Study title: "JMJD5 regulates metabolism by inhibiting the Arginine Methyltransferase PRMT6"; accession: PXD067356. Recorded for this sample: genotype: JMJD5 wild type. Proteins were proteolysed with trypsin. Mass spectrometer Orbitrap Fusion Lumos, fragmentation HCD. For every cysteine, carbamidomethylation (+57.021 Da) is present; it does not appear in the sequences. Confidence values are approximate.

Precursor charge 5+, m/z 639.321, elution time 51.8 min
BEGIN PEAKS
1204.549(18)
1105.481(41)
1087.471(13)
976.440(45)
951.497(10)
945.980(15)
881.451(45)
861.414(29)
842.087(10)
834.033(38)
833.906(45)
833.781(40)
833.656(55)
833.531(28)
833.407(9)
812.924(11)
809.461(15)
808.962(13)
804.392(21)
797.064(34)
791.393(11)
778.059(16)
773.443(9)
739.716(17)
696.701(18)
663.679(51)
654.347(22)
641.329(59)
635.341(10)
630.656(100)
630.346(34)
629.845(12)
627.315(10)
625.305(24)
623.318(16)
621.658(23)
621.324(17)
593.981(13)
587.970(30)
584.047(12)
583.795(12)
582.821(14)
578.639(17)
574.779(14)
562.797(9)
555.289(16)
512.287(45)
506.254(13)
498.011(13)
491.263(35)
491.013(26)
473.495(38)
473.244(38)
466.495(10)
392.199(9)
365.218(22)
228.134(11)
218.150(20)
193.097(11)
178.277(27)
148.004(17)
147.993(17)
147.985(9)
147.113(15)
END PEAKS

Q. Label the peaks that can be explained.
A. 147.113 is y1 +K | 218.150 is y2 +A | 365.218 is y3 +F | 512.287 is y4 +F | 641.329 is y5 +E | 804.392 is y6 +Y | 861.414 is y7 +G | 976.440 is y8 +D | 1105.481 is y9 +E | 1204.549 is y10 +V | 392.199 is b6++ | 506.254 is b8++ +LD | 562.797 is b9++ +L | 812.924 is b13++ | 881.451 is b14++ +H | 587.970 is b14+++ | 630.656 is b15+++ +Q | 663.679 is b16+++ +V | 696.701 is b17+++ +V | 739.716 is b18+++ +E | 778.059 is b19+++ +D | 797.064 is b20+++ +G | 623.318 is y5-H2O | 1087.471 is y9-H2O | 228.134 is int(LN)

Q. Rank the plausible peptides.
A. {"FLNRHDLDLICRAHQVVEDGYEFFAK": 0.99}

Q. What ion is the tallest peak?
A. Peak m/z 630.656 -> b15+++: the first 15 residues (FLNRHDLDLICRAHQ), charge 3+.

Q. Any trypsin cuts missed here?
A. 2, on the C-terminal side of R4 and R12.